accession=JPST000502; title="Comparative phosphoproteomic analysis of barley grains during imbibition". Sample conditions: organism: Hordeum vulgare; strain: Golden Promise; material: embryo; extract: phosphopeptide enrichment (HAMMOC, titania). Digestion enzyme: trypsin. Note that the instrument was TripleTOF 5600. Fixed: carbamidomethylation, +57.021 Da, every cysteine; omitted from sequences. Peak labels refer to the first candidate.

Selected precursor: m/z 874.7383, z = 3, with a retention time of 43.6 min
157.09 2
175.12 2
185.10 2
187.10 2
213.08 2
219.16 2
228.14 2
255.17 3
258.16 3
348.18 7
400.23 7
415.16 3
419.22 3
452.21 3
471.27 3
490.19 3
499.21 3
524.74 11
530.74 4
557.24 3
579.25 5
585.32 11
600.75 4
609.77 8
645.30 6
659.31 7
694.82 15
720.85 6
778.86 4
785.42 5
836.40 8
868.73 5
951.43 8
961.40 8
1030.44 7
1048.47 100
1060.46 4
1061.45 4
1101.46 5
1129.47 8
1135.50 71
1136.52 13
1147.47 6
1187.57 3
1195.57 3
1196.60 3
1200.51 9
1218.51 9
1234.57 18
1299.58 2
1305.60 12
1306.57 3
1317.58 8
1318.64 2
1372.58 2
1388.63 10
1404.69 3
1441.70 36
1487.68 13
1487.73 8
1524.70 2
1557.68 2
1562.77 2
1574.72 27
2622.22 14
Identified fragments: y4 = 348.18, y5 = 419.22, y6 = 579.25, y9 = 836.40, y10 = 951.43, y11 = 1048.47, y11 2+ = 524.74, y12 = 1135.50, y13 = 1234.57, y14 = 1305.60, y15 = 1404.69, y17 = 1562.77, b4 = 490.19, b10 = 1060.46, b10 2+ = 530.74, b11 = 1147.47, b12 = 1218.51, b12 2+ = 609.77, b13 = 1317.58, b13 2+ = 659.31, b14 = 1388.63, b14 2+ = 694.82, b15 = 1487.68, b16 = 1574.72, y11-H2O = 1030.44, b11-H2O = 1129.47, b12-H2O = 1200.51, b12-H2O 2+ = 600.75, b13-H2O = 1299.58, b16-H2O 2+ = 778.86, parent-H2O 3+ = 868.73
Peptide: CTLDGHGGYVSAVAVSPDGSLCASGGK
Certainty: 99%
Mods: only the fixed ones
Formula: C108H172N32O40S2
Monoisotopic mass: 2621.1850 Da